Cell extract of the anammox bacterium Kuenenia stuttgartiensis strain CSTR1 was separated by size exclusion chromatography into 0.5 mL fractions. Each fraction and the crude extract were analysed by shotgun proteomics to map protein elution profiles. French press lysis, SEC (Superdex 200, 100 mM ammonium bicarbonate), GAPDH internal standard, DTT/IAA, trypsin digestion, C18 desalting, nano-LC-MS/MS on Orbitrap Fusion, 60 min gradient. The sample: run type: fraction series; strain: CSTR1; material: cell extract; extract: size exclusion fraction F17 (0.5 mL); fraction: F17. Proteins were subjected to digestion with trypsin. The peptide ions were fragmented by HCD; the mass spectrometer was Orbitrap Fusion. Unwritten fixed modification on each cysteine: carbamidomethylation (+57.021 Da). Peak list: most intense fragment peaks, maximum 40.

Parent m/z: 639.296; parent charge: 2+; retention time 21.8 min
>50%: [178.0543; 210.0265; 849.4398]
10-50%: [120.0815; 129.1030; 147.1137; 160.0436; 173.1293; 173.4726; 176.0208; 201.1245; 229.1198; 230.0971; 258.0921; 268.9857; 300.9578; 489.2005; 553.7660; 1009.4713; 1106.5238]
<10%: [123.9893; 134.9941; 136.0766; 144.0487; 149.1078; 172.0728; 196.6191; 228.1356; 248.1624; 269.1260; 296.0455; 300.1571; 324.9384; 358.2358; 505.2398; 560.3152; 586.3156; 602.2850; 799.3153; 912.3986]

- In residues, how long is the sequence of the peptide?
  The peptide is 11 residues long.

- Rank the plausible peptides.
  GNPCPFDEITK
Match confidence: 0.99

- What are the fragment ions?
  y7 (849.4398), y9 2+ (553.7660), y1-H2O (129.1030), y9 (1106.5238), y8 (1009.4713), y1 (147.1137), PFDE internal (489.2005), imm(F) (120.0815), y8 2+ (505.2398), b3 (269.1260), PFDEI internal (602.2850), y2 (248.1624), b2 (172.0728)

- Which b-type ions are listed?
  b2 and b3.

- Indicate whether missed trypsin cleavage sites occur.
  Zero missed sites.